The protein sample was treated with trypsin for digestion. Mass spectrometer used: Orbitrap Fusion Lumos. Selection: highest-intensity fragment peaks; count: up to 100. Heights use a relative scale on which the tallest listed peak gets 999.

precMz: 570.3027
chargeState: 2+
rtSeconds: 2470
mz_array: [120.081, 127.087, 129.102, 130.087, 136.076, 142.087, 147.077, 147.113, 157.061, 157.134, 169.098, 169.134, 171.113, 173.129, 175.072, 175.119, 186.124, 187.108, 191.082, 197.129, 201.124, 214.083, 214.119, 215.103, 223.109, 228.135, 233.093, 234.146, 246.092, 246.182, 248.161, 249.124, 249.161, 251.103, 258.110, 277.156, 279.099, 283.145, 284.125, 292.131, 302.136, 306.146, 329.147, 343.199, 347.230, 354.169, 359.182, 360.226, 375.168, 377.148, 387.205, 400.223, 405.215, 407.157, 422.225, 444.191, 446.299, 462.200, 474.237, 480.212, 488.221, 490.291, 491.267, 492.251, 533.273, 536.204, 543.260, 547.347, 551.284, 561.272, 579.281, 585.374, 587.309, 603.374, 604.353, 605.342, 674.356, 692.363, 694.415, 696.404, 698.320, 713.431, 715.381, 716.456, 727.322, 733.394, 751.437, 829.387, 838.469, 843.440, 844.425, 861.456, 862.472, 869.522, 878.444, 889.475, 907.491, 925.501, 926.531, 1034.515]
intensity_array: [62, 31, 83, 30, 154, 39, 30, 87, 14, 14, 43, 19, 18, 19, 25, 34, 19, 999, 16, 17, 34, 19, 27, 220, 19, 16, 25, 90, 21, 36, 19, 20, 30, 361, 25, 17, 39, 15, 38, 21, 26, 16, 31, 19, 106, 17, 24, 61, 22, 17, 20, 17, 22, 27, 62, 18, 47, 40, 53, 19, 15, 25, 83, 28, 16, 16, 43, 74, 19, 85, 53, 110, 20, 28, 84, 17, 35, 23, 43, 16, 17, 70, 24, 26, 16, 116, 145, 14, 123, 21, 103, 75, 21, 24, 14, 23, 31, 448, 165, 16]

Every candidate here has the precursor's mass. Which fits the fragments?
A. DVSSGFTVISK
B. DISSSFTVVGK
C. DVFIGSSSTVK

(A)
Series b and y, matched ions: 11 for A, 1 for B and 5 for C.

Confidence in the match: 0.99
Fragment annotation: {"immonium F": 120.081, "y(1)-H2O": 129.102, "y(1)-NH3": 130.087, "int(SS-CO)": 147.077, "y(1)": 147.113, "int(SS-H2O)": 157.061, "int(TV-CO)": 173.129, "int(SS)": 175.072, "a(2)": 187.108, "int(TV)": 201.124, "b(2)": 215.103, "y(2)": 234.146, "int(FT)": 249.124, "b(3)-H2O": 284.125, "int(SGF)": 292.131, "b(3)": 302.136, "int(GFT)": 306.146, "y(3)": 347.230, "int(GFTV)": 405.215, "y(4)": 446.299, "y(5)": 547.347, "y(6)": 694.415, "y(7)": 751.437, "y(8)": 838.469, "y(9)-H2O": 907.491, "y(9)": 925.501}
Likely interfering peptide: DYQELMNVK/2 at m/z 570.28, with y(2) 246.182, b(2) 279.099, y(3) 360.226, b(3) 407.157, y(4) 491.267, b(4) 536.204, y(5) 604.353, y(6) 733.394, y(7) 861.456